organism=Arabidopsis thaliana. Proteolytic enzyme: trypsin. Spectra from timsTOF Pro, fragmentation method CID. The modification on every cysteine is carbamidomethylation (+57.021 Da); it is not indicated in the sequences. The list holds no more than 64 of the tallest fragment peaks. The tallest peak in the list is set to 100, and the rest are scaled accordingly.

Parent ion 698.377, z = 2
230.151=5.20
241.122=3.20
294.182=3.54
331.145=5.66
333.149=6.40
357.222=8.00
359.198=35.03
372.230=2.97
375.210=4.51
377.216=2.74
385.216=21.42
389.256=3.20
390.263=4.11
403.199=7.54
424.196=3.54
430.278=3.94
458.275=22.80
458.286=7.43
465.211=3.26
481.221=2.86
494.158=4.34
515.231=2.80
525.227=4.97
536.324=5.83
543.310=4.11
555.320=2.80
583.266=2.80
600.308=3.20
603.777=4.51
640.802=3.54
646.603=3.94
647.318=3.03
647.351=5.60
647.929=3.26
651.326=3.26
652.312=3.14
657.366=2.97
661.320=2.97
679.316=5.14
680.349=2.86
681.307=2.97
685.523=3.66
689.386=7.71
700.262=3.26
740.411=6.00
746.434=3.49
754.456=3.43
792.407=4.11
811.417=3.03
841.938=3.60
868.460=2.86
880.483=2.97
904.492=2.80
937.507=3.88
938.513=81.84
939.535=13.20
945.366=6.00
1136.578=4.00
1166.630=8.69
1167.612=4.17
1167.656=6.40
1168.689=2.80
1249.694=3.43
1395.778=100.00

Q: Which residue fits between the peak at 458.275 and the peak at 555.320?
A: Subtraction gives 97.045, which matches the residue mass of proline (P) (97.053).

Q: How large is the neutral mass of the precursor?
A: That works out to 1394.739 Da: (m/z − 1.00728) × 2.

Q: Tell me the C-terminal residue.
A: Lysine, K.

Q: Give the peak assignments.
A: 536.324 is y(4), 740.411 is y(6) +GF, 938.513 is y(8) +PT, 1166.630 is y(10) +EV, 230.151 is b(2) +TK, 359.198 is b(3) +E, 458.275 is b(4) +V, 555.320 is b(5) +P, 1136.578 is b(10), 689.386 is precursor-H2O++, 1395.778 is precursor, 424.196 is internal-FFE, 679.316 is internal-PTGFFE

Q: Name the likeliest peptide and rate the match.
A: TKEVPTGFFEIK
Conf.: almost certain

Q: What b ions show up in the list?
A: b2, b3, b4, b5 and b10.